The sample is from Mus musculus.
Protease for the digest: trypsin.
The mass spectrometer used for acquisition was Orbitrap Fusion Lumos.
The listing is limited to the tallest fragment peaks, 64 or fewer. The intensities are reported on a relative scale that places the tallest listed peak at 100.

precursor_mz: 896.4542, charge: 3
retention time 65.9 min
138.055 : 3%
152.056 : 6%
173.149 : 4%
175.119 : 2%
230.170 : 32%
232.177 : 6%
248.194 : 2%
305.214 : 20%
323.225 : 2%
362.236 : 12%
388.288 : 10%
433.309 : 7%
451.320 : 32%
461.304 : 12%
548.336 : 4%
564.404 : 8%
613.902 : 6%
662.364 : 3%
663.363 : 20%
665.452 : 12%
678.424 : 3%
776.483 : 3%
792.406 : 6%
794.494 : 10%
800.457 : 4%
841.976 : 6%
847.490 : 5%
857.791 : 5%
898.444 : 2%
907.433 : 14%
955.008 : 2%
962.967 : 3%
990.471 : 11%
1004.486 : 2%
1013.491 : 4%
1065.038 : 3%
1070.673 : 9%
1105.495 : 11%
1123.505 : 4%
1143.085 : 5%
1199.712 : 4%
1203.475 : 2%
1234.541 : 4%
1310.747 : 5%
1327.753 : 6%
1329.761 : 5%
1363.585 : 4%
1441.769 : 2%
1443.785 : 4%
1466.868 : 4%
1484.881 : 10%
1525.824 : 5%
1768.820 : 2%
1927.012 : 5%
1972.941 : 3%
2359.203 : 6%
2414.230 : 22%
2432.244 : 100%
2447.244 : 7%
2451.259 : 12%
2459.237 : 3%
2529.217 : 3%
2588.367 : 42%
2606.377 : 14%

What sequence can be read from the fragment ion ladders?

The precursor m/z of 896.4542 at charge 3+ translates to a neutral mass of 2686.341 Da.

y-ion series, C-terminus onward, starting at 19.018 (water plus a proton):
y1 451.320: +432.302 = K(+304.21)
y2 564.404: +113.084 = L/I
y3 665.452: +101.048 = T
y4 794.494: +129.042 = E
y ion 1484.881: +690.387 = a gap of unknown composition
The last y ion falls 1202.47 short of MH+, which corresponds to a gap of unknown composition

b ladder from the N-terminus, baseline proton = 1.007:
b1 362.236: +361.229 = G with the terminal +304.21
b2 461.304: +99.068 = V
b3 548.336: +87.032 = S
b4 663.363: +115.027 = D
b5 792.406: +129.043 = E
b6 907.433: +115.027 = D
b ion 1203.475: +296.042 = a gap of unknown composition

The steps fix [TMTpro]-GVSDED{296.042}{690.387}ETLK[TMTpro], where a mass stands for residues that they leave open. Any L could be I.

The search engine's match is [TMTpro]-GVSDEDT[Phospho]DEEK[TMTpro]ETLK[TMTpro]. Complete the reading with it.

296.042: T[Phospho]D, 296.041 by calculation
690.387: EEK[TMTpro], 690.387 by calculation
Its calculated mass is 2686.341 Da, and the precursor gives 2686.341.

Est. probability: 0.99
Assignments: [(305.214, "intact tag"), (362.236, "b1"), (433.309, "a2"), (451.320, "y1"), (461.304, "b2"), (548.336, "b3"), (564.404, "y2"), (613.902, "y5++"), (663.363, "b4"), (665.452, "y3"), (678.424, "y6++"), (776.483, "y4-H2O"), (792.406, "b5"), (794.494, "y4"), (800.457, "y8++"), (841.976, "y9-H3PO4++"), (898.444, "b11-H3PO4++"), (907.433, "b6"), (962.967, "b12-H3PO4++"), (990.471, "b7-H3PO4"), (1004.486, "y11-NH3++"), (1013.491, "b13-H3PO4++"), (1065.038, "y13-H3PO4++"), (1105.495, "b8-H3PO4"), (1203.475, "b8"), (1234.541, "b9-H3PO4"), (1363.585, "b10-H3PO4"), (1466.868, "y7-H2O"), (1484.881, "y7"), (1927.012, "y11-H3PO4")]